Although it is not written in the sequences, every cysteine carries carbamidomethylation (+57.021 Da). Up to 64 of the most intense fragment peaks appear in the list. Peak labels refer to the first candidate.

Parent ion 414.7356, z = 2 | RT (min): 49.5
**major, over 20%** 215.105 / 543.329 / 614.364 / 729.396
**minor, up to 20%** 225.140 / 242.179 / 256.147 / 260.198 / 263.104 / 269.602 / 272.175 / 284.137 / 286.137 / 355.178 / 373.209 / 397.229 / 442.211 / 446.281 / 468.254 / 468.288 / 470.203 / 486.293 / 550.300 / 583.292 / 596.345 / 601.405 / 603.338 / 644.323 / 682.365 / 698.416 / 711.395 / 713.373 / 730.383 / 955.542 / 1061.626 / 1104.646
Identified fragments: 260.198 y2 +LK; 446.281 y3 +W; 543.329 y4 +P; 614.364 y5 +A; 729.396 y6 +D; 215.105 b2 +VD; 286.137 b3 +A; 682.365 b6 +PWL; 711.395 y6-H2O; 355.178 APW internal; 470.203 DAPW internal
Likeliest peptide: VDAPWLK (secure, 99%)
PTMs: none; Chemical formula: C40H61N9O10; Calculated monoisotopic mass: 827.4541 Da; Intensity explained: 74%; Bond coverage: 6 of 6; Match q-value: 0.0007; Measured neutral mass: 827.457 Da; Order not fixed by the main ion series: none

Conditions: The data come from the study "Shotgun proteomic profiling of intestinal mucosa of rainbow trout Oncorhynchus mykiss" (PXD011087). Material from Oncorhynchus mykiss was analysed. Proteolysis: trypsin. Analysis was carried out on TripleTOF 5600.